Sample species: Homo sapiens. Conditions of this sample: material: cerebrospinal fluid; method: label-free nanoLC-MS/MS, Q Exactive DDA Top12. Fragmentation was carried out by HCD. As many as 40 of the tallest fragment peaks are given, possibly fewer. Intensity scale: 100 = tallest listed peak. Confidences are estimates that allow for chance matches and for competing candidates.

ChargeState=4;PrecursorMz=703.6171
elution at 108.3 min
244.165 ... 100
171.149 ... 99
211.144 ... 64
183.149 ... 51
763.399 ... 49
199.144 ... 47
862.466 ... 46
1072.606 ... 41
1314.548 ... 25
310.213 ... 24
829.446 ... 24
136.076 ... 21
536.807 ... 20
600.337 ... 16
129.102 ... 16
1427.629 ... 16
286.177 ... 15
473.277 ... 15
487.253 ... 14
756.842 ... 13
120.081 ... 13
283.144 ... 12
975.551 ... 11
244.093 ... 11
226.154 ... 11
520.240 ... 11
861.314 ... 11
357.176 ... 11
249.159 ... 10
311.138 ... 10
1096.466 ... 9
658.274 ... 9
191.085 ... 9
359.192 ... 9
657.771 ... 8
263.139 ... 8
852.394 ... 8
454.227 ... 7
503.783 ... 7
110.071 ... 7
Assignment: VVSMDENFHPLNELIPLVYIQDPK isolated at M+1, probability 90%
Modified residues: none | Theoretical neutral mass: 2809.4361 Da | Explained intensity: 83% | Bonds covered: 11 of 23 | Precursor neutral mass: 2810.439 Da (M+1 peak) | Order taken from the database: M4-E13, P23-K24
Fragment assignments: 110.07: immonium H; 120.08: immonium F; 129.10: y1-H2O; 136.08: immonium Y; 171.15: a2; 183.15: int(PL-CO); 199.14: b2; 211.14: int(PL); 226.15: y2-H2O; 244.09: int(EN); 244.17: y2; 263.14: int(VY); 286.18: b3; 310.21: int(PLV); 357.18: int(LNE); 359.19: y3; 454.23: int(PLNE); 473.28: int(PLVY); 487.25: y4; 520.24: int(YIQD); 536.81: y9^2+; 600.34: y5; 756.84: b13^2+; 763.40: y6; 862.47: y7; 975.55: y8; 1072.61: y9